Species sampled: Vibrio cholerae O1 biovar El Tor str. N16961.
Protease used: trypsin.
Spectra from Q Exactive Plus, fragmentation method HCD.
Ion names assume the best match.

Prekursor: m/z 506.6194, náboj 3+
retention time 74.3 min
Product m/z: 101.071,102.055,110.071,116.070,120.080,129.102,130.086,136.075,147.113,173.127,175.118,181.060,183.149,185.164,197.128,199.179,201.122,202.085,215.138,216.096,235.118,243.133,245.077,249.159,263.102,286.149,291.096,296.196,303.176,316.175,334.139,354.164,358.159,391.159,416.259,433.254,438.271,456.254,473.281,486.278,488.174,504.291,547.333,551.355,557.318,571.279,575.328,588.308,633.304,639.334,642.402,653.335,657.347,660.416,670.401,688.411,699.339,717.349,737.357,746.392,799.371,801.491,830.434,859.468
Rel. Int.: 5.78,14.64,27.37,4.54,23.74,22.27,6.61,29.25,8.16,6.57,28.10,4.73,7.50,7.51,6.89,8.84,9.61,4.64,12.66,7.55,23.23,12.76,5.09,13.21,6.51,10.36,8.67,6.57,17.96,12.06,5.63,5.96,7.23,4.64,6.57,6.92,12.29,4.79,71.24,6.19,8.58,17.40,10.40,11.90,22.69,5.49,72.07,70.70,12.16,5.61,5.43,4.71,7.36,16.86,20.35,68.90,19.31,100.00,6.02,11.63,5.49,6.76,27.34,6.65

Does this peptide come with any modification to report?
Modifications to report: none.

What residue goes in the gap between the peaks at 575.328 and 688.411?
The spacing comes out at 113.083. That corresponds to leucine or isoleucine (L/I), residue mass 113.084.

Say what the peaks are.
m/z 175.118: y1+
m/z 303.176: y2+
m/z 416.259: y3+
m/z 473.281: y4+
m/z 588.308: y5+
m/z 717.349: y6+
m/z 830.434: y7+
m/z 235.118: b2+
m/z 433.254: b4+
m/z 504.291: b5+
m/z 575.328: b6+
m/z 688.411: b7+
m/z 801.491: b8+
m/z 286.149: y2-NH3+
m/z 456.254: y4-NH3+
m/z 571.279: y5-NH3+
m/z 699.339: y6-H2O+
m/z 316.175: b3-H2O+
m/z 486.278: b5-H2O+
m/z 557.318: b6-H2O+
m/z 670.401: b7-H2O+
m/z 547.333: a6+
m/z 660.416: a7+
m/z 197.128: int(PV)
m/z 215.138: int(LE-CO)
m/z 243.133: int(LE)
m/z 245.077: int(ED)
m/z 296.196: int(PVV)
m/z 358.159: int(LED)
m/z 438.271: int(PVVAA)
m/z 551.355: int(PVVAAL)
m/z 101.071: imm. Q
m/z 102.055: imm. E
m/z 110.071: imm. H

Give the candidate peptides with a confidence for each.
{"HPVVAALLEDGLQR": "99%"}

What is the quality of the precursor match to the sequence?
Error +0.1 ppm vs. calculated m/z 506.6193.

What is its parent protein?
Ribosomal RNA small subunit methyltransferase J (rsmJ, Q9KVR6), residues 119 to 132.

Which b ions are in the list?
b2, b4, b5, b6, b7 and b8.